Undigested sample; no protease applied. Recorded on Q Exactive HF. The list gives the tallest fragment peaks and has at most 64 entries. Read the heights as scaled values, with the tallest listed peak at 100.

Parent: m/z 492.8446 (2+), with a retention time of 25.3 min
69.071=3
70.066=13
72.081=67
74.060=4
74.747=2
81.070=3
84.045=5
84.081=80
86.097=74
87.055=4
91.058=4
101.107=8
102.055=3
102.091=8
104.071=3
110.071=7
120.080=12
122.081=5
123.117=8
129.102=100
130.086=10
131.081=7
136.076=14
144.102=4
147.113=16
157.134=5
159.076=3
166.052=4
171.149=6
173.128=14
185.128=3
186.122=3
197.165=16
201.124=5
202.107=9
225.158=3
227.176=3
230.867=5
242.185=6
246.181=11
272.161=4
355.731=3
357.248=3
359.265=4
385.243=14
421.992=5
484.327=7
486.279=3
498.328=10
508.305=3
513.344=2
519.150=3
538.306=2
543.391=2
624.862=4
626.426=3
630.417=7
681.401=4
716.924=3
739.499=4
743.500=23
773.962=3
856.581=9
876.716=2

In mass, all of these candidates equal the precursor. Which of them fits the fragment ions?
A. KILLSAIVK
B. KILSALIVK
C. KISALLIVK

It is B, KILSALIVK. In terms of matched b and y ions, the counts are 9 for A, 11 for B and 9 for C.

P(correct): 99%
Peak assignments: y1-18 at 129.102 | immonium K-17 at 84.081 | immonium L/I at 86.097 | immonium V at 72.081 | y7 at 743.500 | y1 at 147.113 | internal ILSA at 385.243 | y2 at 246.181 | y1-17 at 130.086 | y8 at 856.581 | a1 at 101.107 | y6 at 630.417 | precursor-17^2 at 484.327 | b2 at 242.185 | y3 at 359.265 | internal LSA at 272.161 | b7 at 739.499 | b2-17 at 225.158 | b6 at 626.426 | y5 at 543.391 | b5 at 513.344